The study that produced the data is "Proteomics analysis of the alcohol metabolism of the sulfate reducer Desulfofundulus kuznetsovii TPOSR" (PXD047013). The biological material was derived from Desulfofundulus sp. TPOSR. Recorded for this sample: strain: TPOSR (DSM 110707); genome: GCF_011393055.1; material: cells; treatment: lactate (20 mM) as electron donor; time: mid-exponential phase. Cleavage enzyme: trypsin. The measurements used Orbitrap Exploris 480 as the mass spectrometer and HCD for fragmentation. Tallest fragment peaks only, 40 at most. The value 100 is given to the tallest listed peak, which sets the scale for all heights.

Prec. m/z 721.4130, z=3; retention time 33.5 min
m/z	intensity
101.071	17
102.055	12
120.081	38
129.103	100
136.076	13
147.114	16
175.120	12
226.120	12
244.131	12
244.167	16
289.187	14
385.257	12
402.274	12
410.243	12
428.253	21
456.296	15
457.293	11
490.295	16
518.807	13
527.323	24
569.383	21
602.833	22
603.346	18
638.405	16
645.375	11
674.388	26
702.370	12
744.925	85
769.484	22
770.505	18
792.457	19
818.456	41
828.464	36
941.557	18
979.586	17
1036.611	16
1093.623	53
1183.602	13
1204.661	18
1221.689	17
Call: IDKAVFPGIQGGPLMHVIAAK
Match confidence: 0.99
Elemental formula: C100H164N26O25S; Error: +4.2 ppm; Share of listed intensity explained: 75%; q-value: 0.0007; Protein match: Serine hydroxymethyltransferase (glyA, A0A1M6HMU9); Location: 249-269; Precursor neutral mass: 2161.217 Da; Termini: one end was not made by the enzyme; Residues whose order the peaks leave open: I1-D2, K3-A4, P7-G8, P13-M15, H16-V17
Ion assignments:
101.071,immonium Q
120.081,immonium F
129.103,y1-H2O
147.114,y1
244.131,int. DK
289.187,y3
402.274,y4
410.243,b4-H2O
428.253,b4
490.295,y9(2+)
518.807,y10(2+)
527.323,b5
602.833,y12-NH3(2+)
638.405,y6
645.375,y19(3+)
674.388,b6
744.925,y15(2+)
818.456,y16(2+)
828.464,b8
941.557,b9
979.586,y9
1036.611,y10
1093.623,y11
1204.661,y12-NH3
1221.689,y12